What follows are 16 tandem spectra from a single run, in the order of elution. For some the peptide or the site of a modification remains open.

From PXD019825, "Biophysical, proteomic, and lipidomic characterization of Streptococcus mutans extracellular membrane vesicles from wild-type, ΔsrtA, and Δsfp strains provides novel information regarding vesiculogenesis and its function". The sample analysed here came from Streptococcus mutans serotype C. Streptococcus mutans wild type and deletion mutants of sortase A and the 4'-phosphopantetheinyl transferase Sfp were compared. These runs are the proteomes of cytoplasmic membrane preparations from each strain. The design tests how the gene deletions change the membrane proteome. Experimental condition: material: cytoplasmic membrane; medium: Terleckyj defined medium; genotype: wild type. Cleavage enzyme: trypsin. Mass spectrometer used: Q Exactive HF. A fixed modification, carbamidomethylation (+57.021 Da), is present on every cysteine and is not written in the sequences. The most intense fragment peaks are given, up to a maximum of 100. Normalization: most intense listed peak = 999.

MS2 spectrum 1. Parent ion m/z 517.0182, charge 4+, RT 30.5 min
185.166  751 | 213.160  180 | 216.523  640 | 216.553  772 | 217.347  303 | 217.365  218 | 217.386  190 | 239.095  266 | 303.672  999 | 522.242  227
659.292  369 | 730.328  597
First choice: LVEIAHQTGATTIAHGCTGK [0.60]
Peak assignments: y5 = 522.242, y6 = 659.292, y7 = 730.328, b2 = 213.160, a2 = 185.166

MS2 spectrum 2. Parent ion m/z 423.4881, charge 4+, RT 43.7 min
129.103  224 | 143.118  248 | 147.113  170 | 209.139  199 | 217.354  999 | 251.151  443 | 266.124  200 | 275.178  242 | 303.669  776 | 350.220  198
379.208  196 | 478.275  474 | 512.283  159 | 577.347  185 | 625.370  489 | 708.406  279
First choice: VLHQVAGLTM[Oxidation]LEHVK [0.90]
Mods: oxidation on M10 | Calculated mass: 1689.9236 Da
Peak assignments: y1 = 147.113, y4 = 512.283, y5 = 625.370, b3 = 350.220, b4 = 478.275, b5 = 577.347, y1-H2O = 129.103, y6-CH4SO = 708.406, int(LHQ) = 379.208

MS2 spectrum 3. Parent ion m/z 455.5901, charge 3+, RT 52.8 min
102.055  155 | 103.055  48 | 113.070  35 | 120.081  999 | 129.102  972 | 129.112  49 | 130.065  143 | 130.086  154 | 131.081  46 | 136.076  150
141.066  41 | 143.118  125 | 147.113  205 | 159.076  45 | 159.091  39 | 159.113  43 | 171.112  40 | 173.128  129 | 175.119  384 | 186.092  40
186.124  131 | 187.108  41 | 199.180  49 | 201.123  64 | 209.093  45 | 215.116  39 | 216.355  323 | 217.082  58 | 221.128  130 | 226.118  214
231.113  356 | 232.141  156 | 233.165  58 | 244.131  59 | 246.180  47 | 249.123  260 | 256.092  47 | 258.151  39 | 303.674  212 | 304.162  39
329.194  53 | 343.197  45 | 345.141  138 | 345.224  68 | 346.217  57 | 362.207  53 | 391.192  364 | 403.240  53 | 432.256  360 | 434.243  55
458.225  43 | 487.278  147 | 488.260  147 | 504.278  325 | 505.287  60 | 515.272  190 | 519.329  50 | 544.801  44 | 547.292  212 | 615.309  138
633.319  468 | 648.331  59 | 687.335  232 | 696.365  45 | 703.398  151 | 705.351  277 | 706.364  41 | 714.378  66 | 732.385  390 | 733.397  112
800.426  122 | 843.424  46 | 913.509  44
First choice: GKTFLLGTDSLGR [0.99]
Mods: none | Calculated mass: 1363.7460 Da
Peak assignments: y1 = 175.119, y2 = 232.141, y3 = 345.224, y4 = 432.256, y6 = 648.331, y7 = 705.351, b2 = 186.124, b4 = 434.243, y2-NH3 = 215.116, y7-H2O = 687.335, y8-H2O = 800.426, y9-H2O = 913.509, int(TFL) = 362.207, imm. F = 120.081, imm. R = 129.112
Probably co-isolated: EFLDKVELSER (3+), giving y2 = 304.162, y3 = 391.192, y4 = 504.278, y5 = 633.319, y6 = 732.385

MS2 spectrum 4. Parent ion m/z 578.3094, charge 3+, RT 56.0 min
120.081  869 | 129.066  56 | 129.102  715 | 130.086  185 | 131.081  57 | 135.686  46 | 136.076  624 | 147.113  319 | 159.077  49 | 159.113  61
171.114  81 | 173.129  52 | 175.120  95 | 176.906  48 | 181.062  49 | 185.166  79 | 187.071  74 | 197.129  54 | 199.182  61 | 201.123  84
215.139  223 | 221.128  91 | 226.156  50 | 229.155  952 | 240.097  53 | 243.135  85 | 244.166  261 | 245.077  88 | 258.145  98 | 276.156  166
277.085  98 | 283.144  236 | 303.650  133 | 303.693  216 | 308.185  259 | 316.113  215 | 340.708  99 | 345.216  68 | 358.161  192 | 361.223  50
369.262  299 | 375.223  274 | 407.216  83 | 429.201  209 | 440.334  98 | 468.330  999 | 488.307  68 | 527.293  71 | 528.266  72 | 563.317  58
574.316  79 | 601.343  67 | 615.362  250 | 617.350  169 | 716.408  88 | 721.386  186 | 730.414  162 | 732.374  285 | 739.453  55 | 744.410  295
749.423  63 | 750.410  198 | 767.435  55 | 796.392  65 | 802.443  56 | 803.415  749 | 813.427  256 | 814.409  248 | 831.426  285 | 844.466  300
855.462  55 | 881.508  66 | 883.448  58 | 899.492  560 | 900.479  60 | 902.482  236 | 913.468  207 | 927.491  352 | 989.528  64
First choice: RVLVM[Oxidation]ESVADELVEK [0.99]
Mods: oxidation on M5 | Calculated mass: 1731.9077 Da
Peak assignments: y1 = 147.113, y2 = 276.156, y3 = 375.223, y4 = 488.307, y5 = 617.350, y6 = 732.374, y7 = 803.415, y8 = 902.482, y9 = 989.528, b3 = 369.262, b4 = 468.330, b5 = 615.362, b5(2+) = 308.185, b6 = 744.410, b7 = 831.426, y1-H2O = 129.102, y1-NH3 = 130.086, y2-H2O = 258.145, b2-NH3(2+) = 120.081, b4-NH3(2+) = 226.156, b7-H2O = 813.427, b7-NH3 = 814.409, b7-H2O(2+) = 407.216, b8-NH3 = 913.468, a4 = 440.334, a6 = 716.408, int(AD-CO) = 159.077, int(VA) = 171.114, int(AD) = 187.071, int(EL-CO) = 215.139, int(EL) = 243.135, int(DE) = 245.077, int(M[Oxidation]E) = 277.085, int(ADE) = 316.113, int(DEL) = 358.161, int(ADEL) = 429.201

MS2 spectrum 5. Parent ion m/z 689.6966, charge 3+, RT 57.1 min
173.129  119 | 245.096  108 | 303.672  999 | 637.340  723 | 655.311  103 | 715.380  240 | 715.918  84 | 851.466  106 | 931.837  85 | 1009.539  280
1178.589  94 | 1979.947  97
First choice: KNMIEVPM[Oxidation]VGTTIPHEVR [0.60]
Peak assignments: y5 = 637.340, y7 = 851.466, y9 = 1009.539, b6 = 715.380, int(PM[Oxidation]) = 245.096

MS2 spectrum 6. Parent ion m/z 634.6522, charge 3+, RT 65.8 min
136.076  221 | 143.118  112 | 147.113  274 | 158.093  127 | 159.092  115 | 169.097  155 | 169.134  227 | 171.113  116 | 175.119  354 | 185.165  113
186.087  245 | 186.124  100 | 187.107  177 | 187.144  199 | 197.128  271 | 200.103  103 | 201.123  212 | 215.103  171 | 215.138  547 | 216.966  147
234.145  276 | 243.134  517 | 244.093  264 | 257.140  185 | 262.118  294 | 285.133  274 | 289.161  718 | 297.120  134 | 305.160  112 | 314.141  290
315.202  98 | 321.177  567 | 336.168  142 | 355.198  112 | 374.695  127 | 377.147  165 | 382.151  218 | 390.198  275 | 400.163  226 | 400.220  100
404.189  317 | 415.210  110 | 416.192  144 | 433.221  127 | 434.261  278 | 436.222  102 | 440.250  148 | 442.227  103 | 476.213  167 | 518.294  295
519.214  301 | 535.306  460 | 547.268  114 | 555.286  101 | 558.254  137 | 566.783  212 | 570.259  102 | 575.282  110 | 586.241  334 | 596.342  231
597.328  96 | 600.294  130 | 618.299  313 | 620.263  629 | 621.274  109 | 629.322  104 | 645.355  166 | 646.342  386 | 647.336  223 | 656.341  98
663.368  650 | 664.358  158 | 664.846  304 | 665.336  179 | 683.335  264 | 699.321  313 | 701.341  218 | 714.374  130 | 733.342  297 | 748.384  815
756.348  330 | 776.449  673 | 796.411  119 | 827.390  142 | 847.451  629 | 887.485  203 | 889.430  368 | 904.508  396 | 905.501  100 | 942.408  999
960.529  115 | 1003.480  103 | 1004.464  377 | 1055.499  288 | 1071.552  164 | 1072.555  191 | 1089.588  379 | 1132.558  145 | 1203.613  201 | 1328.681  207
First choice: HFDWLGADIVTEKNEK [0.99]
Mods: none | Calculated mass: 1900.9319 Da
Peak assignments: y1 = 147.113, y3 = 390.198, y4 = 518.294, y5 = 647.336, y6 = 748.384, y6(2+) = 374.695, y7 = 847.451, y8 = 960.529, y11 = 1203.613, b2 = 285.133, b3 = 400.163, b4 = 586.241, b5 = 699.321, b6 = 756.348, b7 = 827.390, b8 = 942.408, b9 = 1055.499, y5-H2O = 629.322, b3-H2O = 382.151, a2 = 257.140, int(GAD) = 244.093, imm. W = 159.092
Probably co-isolated: LEAQSATLGQQIQTLSSK (3+), giving y2 = 234.145, b2 = 243.134, y3 = 321.177, y4 = 434.261, b4 = 442.227, y5 = 535.306, b6 = 600.294, y6 = 663.368, y7 = 776.449, y8 = 904.508, y10 = 1089.588

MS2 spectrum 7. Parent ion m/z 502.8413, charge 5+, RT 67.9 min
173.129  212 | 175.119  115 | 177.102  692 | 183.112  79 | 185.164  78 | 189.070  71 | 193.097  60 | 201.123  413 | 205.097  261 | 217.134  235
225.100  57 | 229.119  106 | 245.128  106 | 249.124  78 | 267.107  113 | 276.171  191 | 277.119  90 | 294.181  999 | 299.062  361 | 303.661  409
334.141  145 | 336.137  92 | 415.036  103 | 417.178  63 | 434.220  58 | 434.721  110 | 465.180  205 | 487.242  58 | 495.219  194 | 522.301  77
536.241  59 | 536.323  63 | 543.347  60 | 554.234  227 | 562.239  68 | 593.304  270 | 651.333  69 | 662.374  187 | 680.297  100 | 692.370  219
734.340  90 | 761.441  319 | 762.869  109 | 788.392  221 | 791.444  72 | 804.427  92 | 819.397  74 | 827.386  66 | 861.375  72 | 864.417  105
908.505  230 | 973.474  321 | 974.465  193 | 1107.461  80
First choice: MGFEVEASHHEVAIGQHEIDFK [0.90]
Mods: none | Calculated mass: 2509.1696 Da
Peak assignments: y2 = 294.181, y4 = 522.301, y5 = 651.333, y6 = 788.392, y8 = 973.474, y8(2+) = 487.242, b2 = 189.070, b3 = 336.137, b4 = 465.180, y2-H2O = 276.171, b10-H2O = 1107.461, b10-H2O(2+) = 554.234, int(GFE) = 334.141, int(HEID) = 495.219

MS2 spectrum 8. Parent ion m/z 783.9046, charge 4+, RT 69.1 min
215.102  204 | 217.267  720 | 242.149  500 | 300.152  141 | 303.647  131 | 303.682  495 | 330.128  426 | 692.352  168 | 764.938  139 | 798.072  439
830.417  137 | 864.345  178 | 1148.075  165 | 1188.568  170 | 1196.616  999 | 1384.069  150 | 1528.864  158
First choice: GAIADVDVPDAEQEGHPVKVFKDENLALR [0.60]
Peak assignments: y7 = 830.417, y13 = 1528.864, y13(2+) = 764.938, y20(2+) = 1148.075, y21(2+) = 1196.616, y21(3+) = 798.072, b3 = 242.149, int(DV) = 215.102, int(IAD) = 300.152, int(DVD) = 330.128

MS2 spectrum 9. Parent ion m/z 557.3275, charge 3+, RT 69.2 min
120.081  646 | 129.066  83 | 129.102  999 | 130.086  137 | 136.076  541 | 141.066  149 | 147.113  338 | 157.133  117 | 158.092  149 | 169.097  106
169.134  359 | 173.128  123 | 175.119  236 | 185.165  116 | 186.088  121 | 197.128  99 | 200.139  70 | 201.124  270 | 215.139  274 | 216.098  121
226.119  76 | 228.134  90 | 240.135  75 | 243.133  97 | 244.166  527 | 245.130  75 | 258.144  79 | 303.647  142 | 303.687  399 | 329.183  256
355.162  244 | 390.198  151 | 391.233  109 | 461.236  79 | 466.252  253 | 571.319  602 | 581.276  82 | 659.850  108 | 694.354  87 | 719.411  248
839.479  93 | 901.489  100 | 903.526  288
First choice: KNLSQPVAISQLFPK [0.90]
Mods: none | Calculated mass: 1668.9563 Da
Peak assignments: y1 = 147.113, y2 = 244.166, y3 = 391.233, y6 = 719.411, y8 = 903.526, b5 = 571.319, y1-H2O = 129.102, y1-NH3 = 130.086, b2-NH3 = 226.119, int(LSQ) = 329.183, imm. F = 120.081

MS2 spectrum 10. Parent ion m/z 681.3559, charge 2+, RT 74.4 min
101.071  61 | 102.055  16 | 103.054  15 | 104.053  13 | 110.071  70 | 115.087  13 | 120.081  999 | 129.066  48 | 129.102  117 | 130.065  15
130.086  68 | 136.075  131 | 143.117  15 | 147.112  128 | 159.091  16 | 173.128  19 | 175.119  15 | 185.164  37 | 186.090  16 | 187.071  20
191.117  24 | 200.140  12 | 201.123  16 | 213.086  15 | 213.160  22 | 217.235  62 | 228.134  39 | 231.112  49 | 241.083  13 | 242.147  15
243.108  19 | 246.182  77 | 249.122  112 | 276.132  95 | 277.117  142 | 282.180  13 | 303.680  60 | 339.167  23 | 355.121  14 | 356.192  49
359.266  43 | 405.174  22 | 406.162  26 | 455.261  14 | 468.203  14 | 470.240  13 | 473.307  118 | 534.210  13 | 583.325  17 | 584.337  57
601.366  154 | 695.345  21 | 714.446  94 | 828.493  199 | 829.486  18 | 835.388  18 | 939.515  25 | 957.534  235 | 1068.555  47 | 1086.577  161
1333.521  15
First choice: GAFEENIQNLVK [0.99]
Mods: none | Calculated mass: 1360.6987 Da
Peak assignments: y1 = 147.112, y2 = 246.182, y3 = 359.266, y4 = 473.307, y5 = 601.366, y6 = 714.446, y7 = 828.493, y8 = 957.534, y9 = 1086.577, b2 = 129.066, b3 = 276.132, b4 = 405.174, b5 = 534.210, y1-H2O = 129.102, y1-NH3 = 130.086, y5-NH3 = 584.337, y8-H2O = 939.515, y9-H2O = 1068.555, a2 = 101.071, int(LV-CO) = 185.164, int(NI-CO) = 200.140, int(LV) = 213.160, int(NI) = 228.134, int(QN) = 243.108, int(FE-CO) = 249.122, int(FE) = 277.117, int(NIQ) = 356.192, int(FEE) = 406.162, int(QNLV) = 455.261, imm. E = 102.055, imm. F = 120.081

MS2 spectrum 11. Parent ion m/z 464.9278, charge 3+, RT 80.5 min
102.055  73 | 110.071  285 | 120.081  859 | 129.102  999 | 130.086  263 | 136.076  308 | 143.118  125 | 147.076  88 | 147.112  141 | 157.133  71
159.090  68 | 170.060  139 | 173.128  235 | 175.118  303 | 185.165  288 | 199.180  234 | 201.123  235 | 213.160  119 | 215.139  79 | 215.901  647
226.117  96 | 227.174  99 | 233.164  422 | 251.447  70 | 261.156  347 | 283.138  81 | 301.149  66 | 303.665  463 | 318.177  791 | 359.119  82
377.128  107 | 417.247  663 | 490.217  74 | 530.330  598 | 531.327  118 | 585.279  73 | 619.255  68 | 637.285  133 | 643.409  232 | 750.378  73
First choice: FISSSDLLLVGNK [0.99]
Mods: none | Calculated mass: 1391.7660 Da
Peak assignments: y1 = 147.112, y3 = 318.177, y4 = 417.247, y5 = 530.330, y6 = 643.409, b2 = 261.156, b6 = 637.285, b7 = 750.378, y1-H2O = 129.102, y1-NH3 = 130.086, y3-NH3 = 301.149, a2 = 233.164, int(IS-CO) = 173.128, int(LV-CO) = 185.165, int(LL-CO) = 199.180, int(IS) = 201.123, int(LV) = 213.160, int(LL) = 227.174, int(SSSD) = 377.128, imm. F = 120.081

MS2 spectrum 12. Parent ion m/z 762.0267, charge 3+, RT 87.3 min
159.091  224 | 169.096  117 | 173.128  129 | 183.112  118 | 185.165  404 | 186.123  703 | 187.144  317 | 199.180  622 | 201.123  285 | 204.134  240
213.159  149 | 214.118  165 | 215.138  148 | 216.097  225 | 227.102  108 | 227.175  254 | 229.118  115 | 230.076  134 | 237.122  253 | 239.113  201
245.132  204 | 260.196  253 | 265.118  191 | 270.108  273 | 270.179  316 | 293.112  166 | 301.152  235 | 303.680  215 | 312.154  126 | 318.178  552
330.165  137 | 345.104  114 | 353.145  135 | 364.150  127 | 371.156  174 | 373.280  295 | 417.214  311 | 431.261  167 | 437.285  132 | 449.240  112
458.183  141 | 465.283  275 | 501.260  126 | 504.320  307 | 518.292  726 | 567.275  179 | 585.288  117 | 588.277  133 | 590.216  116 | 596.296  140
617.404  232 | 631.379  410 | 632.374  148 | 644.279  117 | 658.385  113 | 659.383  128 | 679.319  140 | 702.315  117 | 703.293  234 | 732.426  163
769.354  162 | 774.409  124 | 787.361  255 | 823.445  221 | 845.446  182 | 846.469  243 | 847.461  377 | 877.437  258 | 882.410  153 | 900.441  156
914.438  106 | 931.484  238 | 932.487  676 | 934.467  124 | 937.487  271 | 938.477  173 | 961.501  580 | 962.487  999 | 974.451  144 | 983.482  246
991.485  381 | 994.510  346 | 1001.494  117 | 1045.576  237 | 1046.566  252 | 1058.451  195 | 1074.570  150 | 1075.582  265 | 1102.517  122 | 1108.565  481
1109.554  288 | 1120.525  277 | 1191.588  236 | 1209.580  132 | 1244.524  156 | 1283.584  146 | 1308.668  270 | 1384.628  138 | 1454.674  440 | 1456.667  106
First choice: VIGM[Oxidation]PGDTITYENDMLSINGK [0.90]
Mods: oxidation on M4 | Calculated mass: 2283.0763 Da
Peak assignments: y2 = 204.134, y3 = 318.178, y4 = 431.261, y5 = 518.292, y6 = 631.379, y8 = 877.437, y9 = 991.485, y10 = 1120.525, y11 = 1283.584, y12 = 1384.628, b2 = 213.159, b3 = 270.179, b4 = 417.214, b8 = 787.361, b9 = 900.441, b10 = 1001.494, y2-H2O = 186.123, y3-NH3 = 301.152, y5-NH3 = 501.260, y9-NH3 = 974.451, y10-H2O = 1102.517, b8-H2O = 769.354, b10-H2O = 983.482, a2 = 185.165, int(PGD) = 270.108, int(DTI-H2O) = 312.154, int(DTI) = 330.165, int(PGDT) = 371.156, int(PGDTIT) = 585.288

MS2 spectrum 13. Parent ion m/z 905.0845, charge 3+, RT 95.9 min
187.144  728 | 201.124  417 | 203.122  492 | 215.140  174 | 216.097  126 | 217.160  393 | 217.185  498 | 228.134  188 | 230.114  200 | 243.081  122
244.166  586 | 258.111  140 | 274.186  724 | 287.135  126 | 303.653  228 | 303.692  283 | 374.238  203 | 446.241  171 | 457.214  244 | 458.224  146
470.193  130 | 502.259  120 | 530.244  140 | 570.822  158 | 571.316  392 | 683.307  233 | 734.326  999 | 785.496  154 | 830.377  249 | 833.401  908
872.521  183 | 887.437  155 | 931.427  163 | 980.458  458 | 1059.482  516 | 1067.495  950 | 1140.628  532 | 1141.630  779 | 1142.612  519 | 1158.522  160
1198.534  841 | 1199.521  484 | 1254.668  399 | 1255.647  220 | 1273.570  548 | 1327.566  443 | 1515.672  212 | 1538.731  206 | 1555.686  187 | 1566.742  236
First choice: GDRQPEFTQVDLEMSFVSEEDVR [0.99]
Mods: none | Calculated mass: 2712.2337 Da
Peak assignments: y2 = 274.186, y6 = 734.326, y7 = 833.401, y8 = 980.458, y9 = 1067.495, y10 = 1198.534, y11 = 1327.566, y13 = 1555.686, b4 = 457.214, b6 = 683.307, b7 = 830.377, b8 = 931.427, b9 = 1059.482, b9(2+) = 530.244, b11 = 1273.570, int(QV) = 228.134, int(TQ) = 230.114

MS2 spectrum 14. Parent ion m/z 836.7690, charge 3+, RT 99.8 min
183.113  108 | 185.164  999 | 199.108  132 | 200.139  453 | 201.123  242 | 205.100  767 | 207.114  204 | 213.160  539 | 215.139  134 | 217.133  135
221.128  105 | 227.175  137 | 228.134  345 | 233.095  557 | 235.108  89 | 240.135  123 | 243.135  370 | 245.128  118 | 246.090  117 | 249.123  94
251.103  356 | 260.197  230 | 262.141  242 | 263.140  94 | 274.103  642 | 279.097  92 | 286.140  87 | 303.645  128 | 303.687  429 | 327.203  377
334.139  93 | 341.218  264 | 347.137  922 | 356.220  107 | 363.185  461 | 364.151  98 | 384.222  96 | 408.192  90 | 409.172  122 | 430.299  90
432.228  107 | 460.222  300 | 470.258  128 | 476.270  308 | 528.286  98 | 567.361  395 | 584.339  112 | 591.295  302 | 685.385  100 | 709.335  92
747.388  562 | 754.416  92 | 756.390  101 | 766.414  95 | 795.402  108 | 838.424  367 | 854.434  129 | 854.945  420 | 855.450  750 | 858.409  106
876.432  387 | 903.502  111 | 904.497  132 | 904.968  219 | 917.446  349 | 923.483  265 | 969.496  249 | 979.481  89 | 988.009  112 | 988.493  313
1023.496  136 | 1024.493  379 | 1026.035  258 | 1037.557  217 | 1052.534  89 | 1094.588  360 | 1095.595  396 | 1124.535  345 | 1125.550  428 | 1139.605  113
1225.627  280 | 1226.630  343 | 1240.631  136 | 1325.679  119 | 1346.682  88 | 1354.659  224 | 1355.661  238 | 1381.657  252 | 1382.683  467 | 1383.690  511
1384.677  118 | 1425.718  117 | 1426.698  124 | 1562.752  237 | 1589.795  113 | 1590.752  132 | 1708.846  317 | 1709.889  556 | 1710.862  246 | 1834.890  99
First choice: TMNLLEVPTKGSITFEGVDITDK [0.99]
Mods: none | Calculated mass: 2507.2829 Da
Peak assignments: y2 = 262.141, y3 = 363.185, y4 = 476.270, y5 = 591.295, y7 = 747.388, y8 = 876.432, y9 = 1023.496, y10 = 1124.535, y13 = 1381.657, y16(2+) = 854.434, b2 = 233.095, b3 = 347.137, b4 = 460.222, y8-H2O = 858.409, a2 = 205.100, a4 = 432.228, int(EGV) = 286.140, int(PTK) = 327.203, int(FEG) = 334.139, int(NLL) = 341.218, int(LLE) = 356.220, int(PTKG) = 384.222, int(NLLE) = 470.258, int(PTKGSI) = 584.339

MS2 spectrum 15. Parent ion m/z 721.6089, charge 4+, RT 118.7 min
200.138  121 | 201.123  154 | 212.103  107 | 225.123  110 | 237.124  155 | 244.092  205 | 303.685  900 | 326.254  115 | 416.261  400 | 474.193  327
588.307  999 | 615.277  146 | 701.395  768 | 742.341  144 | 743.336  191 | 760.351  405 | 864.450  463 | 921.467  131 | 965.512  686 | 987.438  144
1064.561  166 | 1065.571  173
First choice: QIENFQPNFDVTETGVVTYIGDGIAR [0.90]
Mods: none | Calculated mass: 2882.4087 Da
Peak assignments: y4 = 416.261, y6 = 588.307, y7 = 701.395, y8 = 864.450, y9 = 965.512, y10 = 1064.561, b6 = 760.351, b2-NH3 = 225.123, b5-NH3 = 615.277, b6-H2O = 742.341, b6-NH3 = 743.336, int(VT) = 201.123, int(PN) = 212.103, int(EN) = 244.092, int(PNFD) = 474.193, y10 isotope = 1065.571

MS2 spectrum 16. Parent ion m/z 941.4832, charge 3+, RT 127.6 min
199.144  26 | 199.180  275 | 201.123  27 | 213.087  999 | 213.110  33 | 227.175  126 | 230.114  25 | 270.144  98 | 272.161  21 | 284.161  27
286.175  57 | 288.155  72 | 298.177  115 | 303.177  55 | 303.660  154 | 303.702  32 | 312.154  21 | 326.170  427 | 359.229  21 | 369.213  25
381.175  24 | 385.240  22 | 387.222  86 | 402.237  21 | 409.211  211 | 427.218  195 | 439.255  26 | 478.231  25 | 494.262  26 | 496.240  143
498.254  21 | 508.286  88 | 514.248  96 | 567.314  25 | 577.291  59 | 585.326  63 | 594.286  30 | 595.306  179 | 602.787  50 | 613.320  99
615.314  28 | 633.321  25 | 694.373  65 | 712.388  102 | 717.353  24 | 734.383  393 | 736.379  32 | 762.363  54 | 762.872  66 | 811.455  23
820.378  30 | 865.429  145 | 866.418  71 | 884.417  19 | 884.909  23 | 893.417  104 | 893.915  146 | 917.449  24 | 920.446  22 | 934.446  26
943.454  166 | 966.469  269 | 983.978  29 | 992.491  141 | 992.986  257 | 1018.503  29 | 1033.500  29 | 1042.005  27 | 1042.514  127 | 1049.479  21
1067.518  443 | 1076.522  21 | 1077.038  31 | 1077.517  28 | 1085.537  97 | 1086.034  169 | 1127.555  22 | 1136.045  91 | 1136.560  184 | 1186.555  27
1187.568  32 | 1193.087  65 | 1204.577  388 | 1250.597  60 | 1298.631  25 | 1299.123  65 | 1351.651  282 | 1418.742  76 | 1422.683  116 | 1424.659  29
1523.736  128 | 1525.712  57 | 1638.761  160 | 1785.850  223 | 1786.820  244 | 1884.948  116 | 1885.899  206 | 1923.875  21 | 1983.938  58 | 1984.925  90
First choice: ILPDITSVVVFDTAFHTTMPEVAYR [0.99]
Mods: none | Calculated mass: 2821.4361 Da
Peak assignments: y4 = 508.286, y6 = 734.383, y7 = 865.429, y8 = 966.469, y9 = 1067.518, y10 = 1204.577, y10(2+) = 602.787, y11 = 1351.651, y12 = 1422.683, y13 = 1523.736, y13(2+) = 762.363, y14 = 1638.761, y15 = 1785.850, y15(2+) = 893.417, y17 = 1983.938, y17(2+) = 992.491, y18(2+) = 1042.005, y19(2+) = 1085.537, y20(2+) = 1136.045, y23(2+) = 1298.631, b2 = 227.175, b4 = 439.255, y6-NH3 = 717.353, y10-H2O = 1186.555, y10-NH3 = 1187.568, y10-NH3(2+) = 594.286, y15-H2O(2+) = 884.417, y15-NH3(2+) = 884.909, y16-NH3(2+) = 934.446, y17-NH3(2+) = 983.978, y18-NH3(2+) = 1033.500, y19-H2O(2+) = 1076.522, y19-NH3(2+) = 1077.038, y20-NH3(2+) = 1127.555, a2 = 199.180, int(TSV-H2O) = 270.144, int(SVV) = 286.175, int(TSV) = 288.155, int(LPD) = 326.170, int(TSVV) = 387.222, int(PDIT) = 427.218, int(PDITS) = 514.248, int(PDITSV) = 613.320, y13(2+) isotope = 762.872, y15(2+) isotope = 893.915, y17(2+) isotope = 992.986, y19(2+) isotope = 1086.034, y23(2+) isotope = 1299.123, y17 isotope = 1984.925